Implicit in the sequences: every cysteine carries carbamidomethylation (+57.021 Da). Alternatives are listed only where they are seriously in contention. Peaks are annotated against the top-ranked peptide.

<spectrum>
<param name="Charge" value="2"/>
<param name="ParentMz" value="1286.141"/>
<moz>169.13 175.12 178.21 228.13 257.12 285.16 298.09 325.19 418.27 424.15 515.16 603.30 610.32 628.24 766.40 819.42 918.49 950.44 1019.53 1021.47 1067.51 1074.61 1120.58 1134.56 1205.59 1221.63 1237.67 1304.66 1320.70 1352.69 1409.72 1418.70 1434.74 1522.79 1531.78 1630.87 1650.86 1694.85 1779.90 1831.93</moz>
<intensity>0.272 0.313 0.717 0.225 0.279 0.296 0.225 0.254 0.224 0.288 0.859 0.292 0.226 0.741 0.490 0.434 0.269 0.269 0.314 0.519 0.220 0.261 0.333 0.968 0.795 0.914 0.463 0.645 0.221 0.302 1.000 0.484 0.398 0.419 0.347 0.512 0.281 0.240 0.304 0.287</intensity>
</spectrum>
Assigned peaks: none made
Proposed sequence: no reliable match

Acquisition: The sample is from Borreliella burgdorferi. The sample: run type: fraction series; strain: B31-5A4; extract: total proteome, high pH reversed-phase fractionation; fraction: fraction 3.